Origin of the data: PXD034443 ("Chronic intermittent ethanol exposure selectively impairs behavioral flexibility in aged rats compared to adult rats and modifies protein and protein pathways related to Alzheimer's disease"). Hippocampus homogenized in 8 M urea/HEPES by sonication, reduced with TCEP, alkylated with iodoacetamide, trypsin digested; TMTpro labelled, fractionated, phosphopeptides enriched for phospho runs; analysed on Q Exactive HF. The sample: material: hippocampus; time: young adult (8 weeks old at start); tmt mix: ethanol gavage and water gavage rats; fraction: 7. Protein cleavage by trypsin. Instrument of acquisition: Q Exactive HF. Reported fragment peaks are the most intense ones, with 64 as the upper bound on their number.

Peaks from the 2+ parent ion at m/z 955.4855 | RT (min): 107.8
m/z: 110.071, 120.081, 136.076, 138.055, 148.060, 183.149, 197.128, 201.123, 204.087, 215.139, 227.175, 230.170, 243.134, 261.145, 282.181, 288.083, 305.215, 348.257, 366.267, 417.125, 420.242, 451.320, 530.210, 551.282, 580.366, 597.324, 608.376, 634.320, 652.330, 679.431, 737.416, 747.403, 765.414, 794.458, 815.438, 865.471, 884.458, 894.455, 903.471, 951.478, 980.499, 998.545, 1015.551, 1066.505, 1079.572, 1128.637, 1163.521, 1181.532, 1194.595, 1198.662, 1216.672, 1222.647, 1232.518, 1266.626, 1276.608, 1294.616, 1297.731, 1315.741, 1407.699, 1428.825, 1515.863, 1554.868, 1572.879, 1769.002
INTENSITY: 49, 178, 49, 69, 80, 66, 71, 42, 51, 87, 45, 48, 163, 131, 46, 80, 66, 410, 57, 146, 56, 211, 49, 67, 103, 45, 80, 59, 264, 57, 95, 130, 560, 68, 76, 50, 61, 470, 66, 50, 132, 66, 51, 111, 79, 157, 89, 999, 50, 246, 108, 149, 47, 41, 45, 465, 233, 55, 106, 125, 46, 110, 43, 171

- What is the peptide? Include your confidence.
  (+304.21)-DMTLEGDDLILEIE
Probability correct: 99%

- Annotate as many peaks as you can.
  148.060 y1 | 197.128 int. TL-H2O | 215.139 int. TL | 227.175 int. LI | 243.134 y2-H2O | 261.145 y2 | 288.083 int. GDD | 305.215 cleaved tag | 417.125 int. EGDD | 420.242 b1 | 551.282 b2 | 634.320 b3-H2O | 652.330 b3 | 737.416 a4 | 747.403 b4-H2O | 765.414 b4 | 894.455 b5 | 951.478 b6 | 1066.505 b7 | 1163.521 b8-H2O | 1181.532 b8 | 1266.626 a9 | 1276.608 b9-H2O | 1294.616 b9 | 1407.699 b10

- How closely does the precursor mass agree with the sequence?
  A theoretical m/z of 955.4854 puts the error at +0.1 ppm.

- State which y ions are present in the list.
  y1 and y2.